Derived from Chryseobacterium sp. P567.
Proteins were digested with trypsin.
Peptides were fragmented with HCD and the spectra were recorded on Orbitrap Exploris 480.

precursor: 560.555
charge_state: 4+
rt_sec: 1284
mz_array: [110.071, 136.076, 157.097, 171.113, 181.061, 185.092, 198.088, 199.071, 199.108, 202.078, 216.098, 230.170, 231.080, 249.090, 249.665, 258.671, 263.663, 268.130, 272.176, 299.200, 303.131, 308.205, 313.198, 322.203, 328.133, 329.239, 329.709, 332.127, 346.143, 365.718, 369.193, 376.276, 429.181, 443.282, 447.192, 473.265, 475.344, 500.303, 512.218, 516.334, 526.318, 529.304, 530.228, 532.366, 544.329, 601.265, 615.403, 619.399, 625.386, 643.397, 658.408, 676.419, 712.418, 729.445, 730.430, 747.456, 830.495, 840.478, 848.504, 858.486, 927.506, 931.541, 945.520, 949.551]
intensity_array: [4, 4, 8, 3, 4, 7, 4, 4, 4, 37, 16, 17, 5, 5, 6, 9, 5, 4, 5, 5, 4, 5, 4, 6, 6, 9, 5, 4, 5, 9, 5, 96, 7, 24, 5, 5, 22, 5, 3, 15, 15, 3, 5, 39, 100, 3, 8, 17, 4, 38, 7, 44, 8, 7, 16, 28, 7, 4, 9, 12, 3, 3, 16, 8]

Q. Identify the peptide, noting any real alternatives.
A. (tmt)-VNTVSQSPTM(ox)TTAGSGVK(tmt) 0.99

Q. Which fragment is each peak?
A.
mz,ion
157.097,int. GV
171.113,int. PT-CO
185.092,int. SP
198.088,int. NT-H2O
199.108,int. PT
216.098,int. NT
230.170,tag ion
231.080,int. TM(ox)-H2O
249.090,int. TM(ox)
303.131,int. SQS
328.133,int. PTM(ox)-H2O
329.239,b1
329.709,y5-H2O(2+)
346.143,int. PTM(ox)
365.718,y6-NH3(2+)
376.276,y1
443.282,b2
447.192,int. PTM(ox)T
475.344,y2
516.334,a3
526.318,b3-H2O
532.366,y3
544.329,b3
615.403,a4
619.399,y4
625.386,b4-H2O
643.397,b4
658.408,y5-H2O
676.419,y5
712.418,b5-H2O
729.445,y6-H2O
730.430,b5
747.456,y6
830.495,y7-H2O
840.478,b6-H2O
848.504,y7
858.486,b6
927.506,b7-H2O
931.541,y8-H2O
945.520,b7
949.551,y8

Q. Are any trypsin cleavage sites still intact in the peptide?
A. No missed cleavages.